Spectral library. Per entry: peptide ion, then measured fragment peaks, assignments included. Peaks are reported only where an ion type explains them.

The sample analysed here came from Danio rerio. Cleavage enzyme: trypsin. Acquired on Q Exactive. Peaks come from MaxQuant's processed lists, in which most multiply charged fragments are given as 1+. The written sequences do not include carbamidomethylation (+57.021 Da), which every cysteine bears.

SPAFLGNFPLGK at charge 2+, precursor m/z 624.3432
120.081: 24 imm(F)
129.102: 18 y1-H2O
130.086: 8 y1-NH3
141.102: 17 internal-PA-CO
147.112: 16 y1
157.097: 68 a2
169.097: 25 internal-PA
185.092: 65 b2
186.123: 7 y2-H2O
191.117: 14 internal-AF-CO
204.134: 43 y2
219.113: 8 internal-AF
238.119: 14 b3-H2O
256.129: 97 b3
268.167: 5 internal-PLG
285.157: 3 internal-LGN
316.165: 20 internal-PAF
317.219: 7 y3
375.202: 23 a4
385.187: 6 b4-H2O
396.260: 10 y4-H2O
403.197: 31 b4
414.271: 100 y4
432.222: 5 internal-FLGN
561.341: 16 y5
580.821: 7 y11++
732.404: 82 y7
828.453: 3 y8-NH3
834.408: 4 b8
845.487: 65 y8
992.554: 41 y9
1063.590: 43 y10
Confidence in the match: 0.99

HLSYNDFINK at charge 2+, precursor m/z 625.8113
110.072: 100 imm(H)
120.081: 52 imm(F)
129.102: 57 y1-H2O
130.086: 20 y1-NH3
136.075: 31 imm(Y)
147.112: 30 y1
223.155: 84 a2
244.129: 13 y2-NH3
251.150: 86 b2
261.156: 47 y2
374.241: 6 y3
521.305: 9 y4
712.303: 6 b6-H2O
730.314: 32 b6
877.382: 34 b7
990.463: 7 b8
1000.474: 45 y8
1113.555: 11 y9
1250.615: 39 precursor
Confidence in the match: 0.99

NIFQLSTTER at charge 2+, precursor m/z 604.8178
101.071: 2 imm(Q)
120.081: 53 imm(F)
175.119: 15 y1
183.113: 13 internal-LS-H2O
200.139: 100 a2
201.123: 5 internal-LS
228.134: 35 b2
242.149: 2 internal-QL
276.134: 14 internal-FQ
375.202: 6 b3
389.217: 3 internal-IFQ
405.208: 3 y3
408.713: 3 y7-H2O++
506.255: 4 y4
593.288: 30 y5
706.372: 38 y6
817.409: 7 y7-NH3
834.430: 30 y7
964.468: 3 y8-NH3
981.498: 87 y8
Confidence in the match: 0.99

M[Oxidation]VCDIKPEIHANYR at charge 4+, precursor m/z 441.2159
102.055: 5 imm(E)
110.072: 27 imm(H)
136.076: 84 imm(Y)
175.119: 22 y1
183.113: 3 b2-CH4SO
199.108: 7 internal-PE-CO
201.124: 7 internal-DI-CO
219.116: 10 a2
227.103: 14 internal-PE
229.116: 3 internal-DI
251.152: 4 internal-IH
276.065: 6 internal-CD
387.205: 8 y6++
414.232: 5 y10+++
425.216: 6 precursor-CH4SO++++
452.226: 9 y3
523.261: 24 y4
660.321: 44 y5
773.402: 10 y6
999.501: 100 y8
1127.594: 9 y9
1515.738: 12 y12
Confidence in the match: 0.99

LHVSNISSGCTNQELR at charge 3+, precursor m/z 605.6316
101.071: 21 imm(Q)
110.072: 100 imm(H)
133.043: 21 imm(C(cam))
175.119: 59 y1
223.155: 12 a2
251.150: 65 b2
288.203: 39 y2
350.219: 30 b3
417.245: 24 y3
533.281: 24 b5-H2O
545.302: 14 y4
551.292: 76 b5
636.384: 21 a6
641.341: 9 y5-H2O
659.344: 58 y5
664.375: 57 b6
733.393: 18 b7-H2O
760.394: 90 y6
920.424: 29 y7
977.453: 26 y8
1064.476: 58 y9
1151.503: 19 y10
Confidence in the match: 0.99